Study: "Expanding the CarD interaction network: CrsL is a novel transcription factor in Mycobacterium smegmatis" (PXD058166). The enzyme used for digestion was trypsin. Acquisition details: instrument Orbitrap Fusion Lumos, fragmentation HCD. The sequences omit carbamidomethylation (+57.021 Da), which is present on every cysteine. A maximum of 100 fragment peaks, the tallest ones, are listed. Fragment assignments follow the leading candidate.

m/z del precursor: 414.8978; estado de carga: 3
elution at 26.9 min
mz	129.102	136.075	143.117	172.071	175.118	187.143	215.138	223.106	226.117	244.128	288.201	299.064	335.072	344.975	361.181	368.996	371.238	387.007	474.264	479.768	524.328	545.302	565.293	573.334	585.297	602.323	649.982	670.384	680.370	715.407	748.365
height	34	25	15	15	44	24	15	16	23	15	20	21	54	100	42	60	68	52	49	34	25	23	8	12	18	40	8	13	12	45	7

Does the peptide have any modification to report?
No modification to report.

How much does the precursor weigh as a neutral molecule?
A neutral mass of 1241.672 Da follows from (m/z − 1.00728) × 3.

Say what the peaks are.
[(474.264, "y4"), (715.407, "y6"), (175.118, "y1"), (361.181, "y3"), (602.323, "y5"), (479.768, "y8^2"), (585.297, "y5-NH3"), (172.071, "b2")]

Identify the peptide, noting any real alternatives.
#1 NGLDKLQLADR: 99%

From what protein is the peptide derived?
UPF0353 protein (MSMEI_3068, I7G1C3), residues 163 to 173 (not unique: other genes encoding it, 1).

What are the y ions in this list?
y1, y3, y4, y5, y6 and y8.

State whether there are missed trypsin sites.
Missed cleavages: 1; C-terminal to K5.

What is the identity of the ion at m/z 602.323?
The ion at m/z 602.323 is y5, corresponding to the last 5 residues (QLADR), charge 1+.